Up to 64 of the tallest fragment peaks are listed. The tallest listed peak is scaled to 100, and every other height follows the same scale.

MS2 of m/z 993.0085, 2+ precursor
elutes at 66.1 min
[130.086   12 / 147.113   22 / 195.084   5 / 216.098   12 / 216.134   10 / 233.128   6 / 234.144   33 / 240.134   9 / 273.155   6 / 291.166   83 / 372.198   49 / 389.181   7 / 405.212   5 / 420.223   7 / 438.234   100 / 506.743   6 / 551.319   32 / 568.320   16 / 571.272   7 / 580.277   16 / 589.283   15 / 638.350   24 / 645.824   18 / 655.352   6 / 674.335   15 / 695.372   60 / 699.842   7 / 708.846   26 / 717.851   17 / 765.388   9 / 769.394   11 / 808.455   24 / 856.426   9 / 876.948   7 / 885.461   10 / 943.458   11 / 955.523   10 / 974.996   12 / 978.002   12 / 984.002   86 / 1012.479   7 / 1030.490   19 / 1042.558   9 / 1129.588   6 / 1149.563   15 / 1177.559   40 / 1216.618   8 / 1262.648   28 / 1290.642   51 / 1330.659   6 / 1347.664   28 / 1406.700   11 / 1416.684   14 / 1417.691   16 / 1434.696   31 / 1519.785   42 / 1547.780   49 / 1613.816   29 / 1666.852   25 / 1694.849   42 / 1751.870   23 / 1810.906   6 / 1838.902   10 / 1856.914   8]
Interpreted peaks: y1+ (147.11), y2+ (234.14), y3+ (291.17), y4+ (438.23), y5+ (551.32), y6+ (638.35), y7+ (695.37), y8+ (808.46), y9+ (955.52), y10+ (1042.56), y11+ (1129.59), y12+ (1216.62), y13+ (1330.66), y14+ (1417.69), y16+ (1613.82), y17++ (885.46), b2+ (216.10), b3+ (372.20), b5+ (568.32), b6+ (655.35), b7+ (769.39), b8+ (856.43), b9+ (943.46), b10+ (1030.49), b11+ (1177.56), b11++ (589.28), b12+ (1290.64), b12++ (645.82), b13+ (1347.66), b13++ (674.34), b14+ (1434.70), b14++ (717.85), b15+ (1547.78), b16+ (1694.85), b17+ (1751.87), b18+ (1838.90), y1-NH3+ (130.09), y2-H2O+ (216.13), y3-H2O+ (273.16), y4-H2O+ (420.22), y17-NH3++ (876.95), b10-H2O+ (1012.48), b10-H2O++ (506.74), b11-H2O++ (580.28), b14-H2O+ (1416.68), b14-H2O++ (708.85), b15-H2O++ (765.39), a11+ (1149.56), a12+ (1262.65), a14+ (1406.70), a15+ (1519.79), a16+ (1666.85), a18+ (1810.91), precursor-H2O++ (984.00), int(SFLG) (405.21)
Match: SQRPVSNSSSFLGSLFGSK
Confidence: 99%
Modified residues: none; Formula: C86H137N25O29; Precursor mass error: +0.5 ppm; Matched intensity: 95%; Bond coverage: 16 of 18; From protein: IQ motif and SEC7 domain-containing protein 2 (Iqsec2, Q5DU25); Location: 1184-1202; Species: Mus musculus; Order not fixed by the main ion series: S1-Q2, P4-V5

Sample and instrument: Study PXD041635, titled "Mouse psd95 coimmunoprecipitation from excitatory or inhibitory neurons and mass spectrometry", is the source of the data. The biological material was derived from Mus musculus. The digesting enzyme was trypsin. Instrument and fragmentation method: LTQ, HCD.